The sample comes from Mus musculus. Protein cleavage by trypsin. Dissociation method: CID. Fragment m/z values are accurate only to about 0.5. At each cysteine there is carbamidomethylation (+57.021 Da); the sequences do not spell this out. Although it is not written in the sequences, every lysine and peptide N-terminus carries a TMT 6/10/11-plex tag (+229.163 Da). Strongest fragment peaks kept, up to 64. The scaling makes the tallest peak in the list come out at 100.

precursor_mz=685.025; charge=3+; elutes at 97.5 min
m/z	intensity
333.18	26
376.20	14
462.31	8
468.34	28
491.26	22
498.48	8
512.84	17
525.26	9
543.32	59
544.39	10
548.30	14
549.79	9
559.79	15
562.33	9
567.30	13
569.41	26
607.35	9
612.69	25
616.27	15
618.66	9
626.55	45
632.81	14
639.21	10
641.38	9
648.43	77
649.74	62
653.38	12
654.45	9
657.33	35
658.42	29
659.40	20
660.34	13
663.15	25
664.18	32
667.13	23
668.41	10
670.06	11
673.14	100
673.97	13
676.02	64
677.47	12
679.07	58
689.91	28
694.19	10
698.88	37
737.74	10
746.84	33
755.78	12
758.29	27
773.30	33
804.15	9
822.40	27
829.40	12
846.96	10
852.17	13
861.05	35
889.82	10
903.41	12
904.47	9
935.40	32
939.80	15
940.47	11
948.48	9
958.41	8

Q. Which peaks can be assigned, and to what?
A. 333.18 (y(3)); 543.32 (y(5)); 657.33 (y(6)); 758.29 (y(7)); 829.40 (y(8)); 958.41 (y(9)); 559.79 (y(10)^2); 616.27 (y(11)^2); 822.40 (b(6)); 935.40 (b(7)); 548.30 (b(8)^2); 612.69 (b(9)^2); 648.43 (b(10)^2); 698.88 (b(11)^2); 755.78 (b(12)^2); 861.05 (b(14)^2); 525.26 (y(5)-H2O); 641.38 (b(5)-H2O); 746.84 (b(12)-H2O^2); 940.47 (b(16)^2 or y(9)-H2O); 679.07 (precursor-H2O^3); 544.39 (y(5) isotope)

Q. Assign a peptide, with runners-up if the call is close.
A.
  SLAGTYICEATNPIGTR - 99%

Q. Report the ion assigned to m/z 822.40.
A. Assignment for m/z 822.40: b(6), i.e. the first 6 residues (SLAGTY), charge 1+.

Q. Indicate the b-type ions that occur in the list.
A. b6, b7, b8, b9, b10, b11, b12 and b14.

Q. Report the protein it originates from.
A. Nectin-1 (Nectin1, Q9JKF6), residues 309 to 325.